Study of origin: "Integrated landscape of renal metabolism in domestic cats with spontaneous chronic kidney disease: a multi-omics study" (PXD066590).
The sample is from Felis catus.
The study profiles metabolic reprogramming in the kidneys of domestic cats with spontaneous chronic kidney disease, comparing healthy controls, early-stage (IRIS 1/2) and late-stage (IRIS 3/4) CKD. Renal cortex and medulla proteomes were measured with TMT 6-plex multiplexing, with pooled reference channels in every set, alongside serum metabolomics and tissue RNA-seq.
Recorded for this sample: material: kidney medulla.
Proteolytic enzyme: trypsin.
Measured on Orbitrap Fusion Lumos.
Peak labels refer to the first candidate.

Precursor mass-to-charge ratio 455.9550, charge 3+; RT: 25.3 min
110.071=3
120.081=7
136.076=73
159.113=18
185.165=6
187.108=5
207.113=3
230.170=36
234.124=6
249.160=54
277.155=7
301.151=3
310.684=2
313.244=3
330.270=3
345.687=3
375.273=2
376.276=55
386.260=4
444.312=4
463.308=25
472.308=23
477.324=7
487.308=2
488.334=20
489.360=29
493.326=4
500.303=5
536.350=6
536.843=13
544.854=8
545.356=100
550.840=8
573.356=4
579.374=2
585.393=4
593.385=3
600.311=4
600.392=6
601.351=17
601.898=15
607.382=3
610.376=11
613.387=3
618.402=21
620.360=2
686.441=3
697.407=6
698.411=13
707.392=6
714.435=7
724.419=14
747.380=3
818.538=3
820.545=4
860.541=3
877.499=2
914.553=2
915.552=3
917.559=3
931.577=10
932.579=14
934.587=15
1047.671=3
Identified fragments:
* 136.076 = Y immonium
* 230.170 = cleaved tag
* 249.160 = a2
* 277.155 = b2
* 376.276 = y1
* 444.312 = internal NK[TMT6plex]-CO
* 472.308 = internal NK[TMT6plex]
* 487.308 = internal K[TMT6plex]E
* 488.334 = y4^2
* 489.360 = y2
* 536.350 = y5-H2O^2
* 536.843 = y5-NH3^2
* 545.356 = y5^2
* 585.393 = internal INK[TMT6plex]
* 593.385 = y6-NH3^2
* 600.392 = y3-H2O
* 601.351 = internal NK[TMT6plex]E
* 601.898 = y6^2
* 618.402 = y3
* 714.435 = internal INK[TMT6plex]E
* 877.499 = b5
Peptide call: YINK[TMT6plex]EIK[TMT6plex]
Probability correct: 0.99
PTMs: a TMT 6/10/11-plex tag on K4 and a TMT 6/10/11-plex tag on K7
Chemical formula: C58[13C]8H110N12[15N]2O16
Explained intensity: 65%
Cleavages seen: 6 of 6
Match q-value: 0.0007
From protein: Clusterin (CLU, A0ABI7ZKA1)
Location: 51-57
Organism: Felis catus
Precursor neutral mass: 1364.843 Da
Order not fixed by the main ion series: none